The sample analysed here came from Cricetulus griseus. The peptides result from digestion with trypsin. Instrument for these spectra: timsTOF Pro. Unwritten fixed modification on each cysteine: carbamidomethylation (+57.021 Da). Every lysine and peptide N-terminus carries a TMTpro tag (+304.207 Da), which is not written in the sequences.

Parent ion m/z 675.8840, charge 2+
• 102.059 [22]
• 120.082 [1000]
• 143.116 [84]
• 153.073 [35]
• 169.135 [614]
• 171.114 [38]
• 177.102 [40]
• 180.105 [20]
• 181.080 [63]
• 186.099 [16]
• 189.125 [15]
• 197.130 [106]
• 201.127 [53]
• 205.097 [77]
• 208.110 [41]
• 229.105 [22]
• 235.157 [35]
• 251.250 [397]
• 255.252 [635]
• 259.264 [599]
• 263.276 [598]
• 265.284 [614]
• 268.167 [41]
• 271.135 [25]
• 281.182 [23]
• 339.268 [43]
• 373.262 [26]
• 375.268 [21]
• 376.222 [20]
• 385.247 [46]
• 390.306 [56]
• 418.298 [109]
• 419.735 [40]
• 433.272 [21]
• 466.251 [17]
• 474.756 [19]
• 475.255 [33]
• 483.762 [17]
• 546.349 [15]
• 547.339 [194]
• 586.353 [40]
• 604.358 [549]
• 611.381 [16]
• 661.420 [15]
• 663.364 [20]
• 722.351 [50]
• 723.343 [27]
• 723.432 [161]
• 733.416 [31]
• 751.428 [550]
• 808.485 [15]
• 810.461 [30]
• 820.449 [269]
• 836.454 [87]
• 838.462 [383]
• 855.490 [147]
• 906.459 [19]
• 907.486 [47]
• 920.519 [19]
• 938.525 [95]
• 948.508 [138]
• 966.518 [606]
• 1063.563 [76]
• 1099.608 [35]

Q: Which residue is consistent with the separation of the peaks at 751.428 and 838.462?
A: Difference 87.034, in line with serine (S) (residue mass 87.032).

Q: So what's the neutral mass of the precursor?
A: 1349.753 Da, from (m/z − 1.00728) × 2.

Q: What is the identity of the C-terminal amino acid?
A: V (valine).

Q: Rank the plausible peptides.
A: LEGFSQPVAV
Est. probability: 99%

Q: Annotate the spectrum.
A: 120.082 is immonium F; 966.518 is b6; 751.428 is b4; 604.358 is b3; 838.462 is b5; 820.449 is b5-H2O; 547.339 is b2; 723.432 is a4; 948.508 is b6-H2O; 418.298 is b1; 938.525 is a6; 205.097 is int(GF); 1063.563 is b7; 390.306 is a1; 385.247 is y4; 268.167 is int(PVA); 177.102 is int(GF-CO); 586.353 is b3-H2O; 171.114 is y2-H2O; 733.416 is b4-H2O; 810.461 is a5; 189.125 is y2

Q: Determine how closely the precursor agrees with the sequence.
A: Expected m/z 675.8831; deviation +1.4 ppm.

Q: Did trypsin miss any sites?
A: No, none.